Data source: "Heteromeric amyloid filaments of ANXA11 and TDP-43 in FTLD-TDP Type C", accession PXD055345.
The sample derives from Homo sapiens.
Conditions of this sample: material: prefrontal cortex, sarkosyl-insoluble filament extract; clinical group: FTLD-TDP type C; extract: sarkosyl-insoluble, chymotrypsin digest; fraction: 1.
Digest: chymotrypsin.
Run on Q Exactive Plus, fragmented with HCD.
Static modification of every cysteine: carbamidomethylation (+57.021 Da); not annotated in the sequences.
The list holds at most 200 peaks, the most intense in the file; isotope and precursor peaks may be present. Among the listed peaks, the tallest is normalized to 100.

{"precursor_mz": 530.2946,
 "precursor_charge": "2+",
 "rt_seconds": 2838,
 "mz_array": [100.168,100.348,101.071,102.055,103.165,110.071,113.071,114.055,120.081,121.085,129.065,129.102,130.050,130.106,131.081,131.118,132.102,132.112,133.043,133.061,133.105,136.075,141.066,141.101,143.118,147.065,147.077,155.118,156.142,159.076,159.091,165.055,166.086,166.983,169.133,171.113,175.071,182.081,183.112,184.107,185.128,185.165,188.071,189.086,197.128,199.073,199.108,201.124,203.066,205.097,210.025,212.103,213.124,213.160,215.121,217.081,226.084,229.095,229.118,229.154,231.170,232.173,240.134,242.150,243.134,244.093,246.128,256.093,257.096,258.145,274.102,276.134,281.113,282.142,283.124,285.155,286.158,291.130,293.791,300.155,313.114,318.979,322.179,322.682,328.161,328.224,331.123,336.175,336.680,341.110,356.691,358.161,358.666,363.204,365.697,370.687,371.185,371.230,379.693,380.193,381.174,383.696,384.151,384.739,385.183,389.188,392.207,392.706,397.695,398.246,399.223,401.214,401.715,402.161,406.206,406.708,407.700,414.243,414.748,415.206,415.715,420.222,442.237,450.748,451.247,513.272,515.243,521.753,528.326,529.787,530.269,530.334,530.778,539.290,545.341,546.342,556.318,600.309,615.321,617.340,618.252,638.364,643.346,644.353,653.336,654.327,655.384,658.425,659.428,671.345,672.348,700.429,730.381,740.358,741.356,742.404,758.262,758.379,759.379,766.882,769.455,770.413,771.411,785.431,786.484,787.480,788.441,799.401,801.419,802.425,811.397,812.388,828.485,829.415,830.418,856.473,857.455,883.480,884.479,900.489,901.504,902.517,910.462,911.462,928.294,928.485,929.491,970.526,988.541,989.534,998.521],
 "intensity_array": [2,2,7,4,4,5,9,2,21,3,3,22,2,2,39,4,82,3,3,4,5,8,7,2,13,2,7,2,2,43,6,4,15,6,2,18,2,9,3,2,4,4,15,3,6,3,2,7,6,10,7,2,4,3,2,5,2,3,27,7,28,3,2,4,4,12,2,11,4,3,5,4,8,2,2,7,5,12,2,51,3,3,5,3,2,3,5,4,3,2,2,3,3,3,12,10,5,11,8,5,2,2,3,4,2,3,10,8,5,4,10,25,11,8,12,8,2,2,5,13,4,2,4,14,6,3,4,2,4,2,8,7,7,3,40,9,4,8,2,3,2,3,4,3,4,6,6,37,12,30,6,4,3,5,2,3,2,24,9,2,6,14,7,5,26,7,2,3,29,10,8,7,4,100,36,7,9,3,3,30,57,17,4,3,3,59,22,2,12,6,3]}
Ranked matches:
1. ASDQIRSAVL (99%)
Modified residues: none
Calculated monoisotopic mass: 1058.5720 Da
Backbone bonds with an ion: 9 of 9
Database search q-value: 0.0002
From protein: Trifunctional enzyme subunit alpha, mitochondrial (HADHA, P40939)
Protein's organism: Homo sapiens
Neutral mass: 1058.575 Da
Fragment ions: 101.071 [imm Q]; 131.081 [a(2)]; 132.102 [y(1)]; 141.066 [b(2)-H2O]; 143.118 [int AV-CO]; 159.076 [b(2)]; 171.113 [int AV]; 175.071 [int SD-CO]; 203.066 [int SD]; 213.160 [y(2)-H2O]; 231.170 [y(2)]; 232.173 [y(2) M+1]; 240.134 [int SAV-H2O]; 242.150 [int QI]; 244.093 [int DQ]; 256.093 [b(3)-H2O]; 257.096 [b(3)-H2O M+1]; 258.145 [int SAV]; 274.102 [b(3)]; 313.114 [int SDQ-H2O]; 331.123 [int SDQ]; 336.175 [b(6)++]; 336.680 [b(6)++ M+1]; 370.687 [b(7)-H2O++]; 371.185 [b(7)-H2O++ M+1]; 371.230 [y(4)-H2O]; 379.693 [b(7)++]; 380.193 [b(7)++ M+1]; 384.151 [b(4)-H2O]; 384.739 [y(7)-H2O++]; 402.161 [b(4)]; 406.206 [b(8)-H2O++]; 406.708 [b(8)-H2O++ M+1]; 414.243 [int RSAV]; 515.243 [b(5)]; 545.341 [y(5)]; 546.342 [y(5) M+1]; 653.336 [b(6)-H2O]; 658.425 [y(6)]; 659.428 [y(6) M+1]; 671.345 [b(6)]; 672.348 [b(6) M+1]; 730.381 [a(7)]; 758.379 [b(7)]; 759.379 [b(7) M+1]; 769.455 [y(7)-NH3]; 786.484 [y(7)]; 787.480 [y(7) M+1]; 801.419 [a(8)]; 802.425 [a(8) M+1]; 811.397 [b(8)-H2O]; 812.388 [b(8)-NH3]; 829.415 [b(8)]; 830.418 [b(8) M+1]; 884.479 [y(8)-NH3]; 900.489 [a(9)]; 901.504 [y(8)]; 928.485 [b(9)]; 929.491 [b(9) M+1]; 970.526 [y(9)-H2O]; 988.541 [y(9)]